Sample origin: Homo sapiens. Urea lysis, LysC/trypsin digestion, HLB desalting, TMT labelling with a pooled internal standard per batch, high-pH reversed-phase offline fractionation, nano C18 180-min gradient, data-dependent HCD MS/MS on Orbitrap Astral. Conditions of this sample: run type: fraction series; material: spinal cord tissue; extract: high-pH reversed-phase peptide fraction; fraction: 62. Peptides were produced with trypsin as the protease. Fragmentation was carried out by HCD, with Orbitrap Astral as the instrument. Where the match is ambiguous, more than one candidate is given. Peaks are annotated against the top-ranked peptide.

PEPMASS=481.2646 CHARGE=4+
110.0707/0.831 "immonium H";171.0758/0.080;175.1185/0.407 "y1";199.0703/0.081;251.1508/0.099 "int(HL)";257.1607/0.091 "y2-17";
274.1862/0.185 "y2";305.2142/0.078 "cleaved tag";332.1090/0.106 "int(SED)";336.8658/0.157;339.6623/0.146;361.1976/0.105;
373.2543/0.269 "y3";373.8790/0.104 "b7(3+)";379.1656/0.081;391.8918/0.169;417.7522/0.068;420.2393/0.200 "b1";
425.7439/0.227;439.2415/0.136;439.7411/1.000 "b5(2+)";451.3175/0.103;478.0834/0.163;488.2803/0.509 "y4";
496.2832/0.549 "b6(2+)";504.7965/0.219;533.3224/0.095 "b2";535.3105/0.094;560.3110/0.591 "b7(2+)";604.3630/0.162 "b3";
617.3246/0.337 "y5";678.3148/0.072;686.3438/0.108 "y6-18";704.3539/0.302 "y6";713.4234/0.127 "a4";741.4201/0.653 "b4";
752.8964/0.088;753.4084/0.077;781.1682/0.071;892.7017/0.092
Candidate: [TMTpro]-DLAHHLQVSEDVVR
Probability correct: 0.99
Chemical formula: C77[13C]7H137N23[15N]2O26
Calculated monoisotopic mass: 1921.0342 Da
Precursor error: -2.6 ppm
Bonds covered: 13 of 13
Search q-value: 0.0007
Source protein: Rab3 GTPase-activating protein non-catalytic subunit (RAB3GAP2, Q9H2M9)
Residues: 1258-1271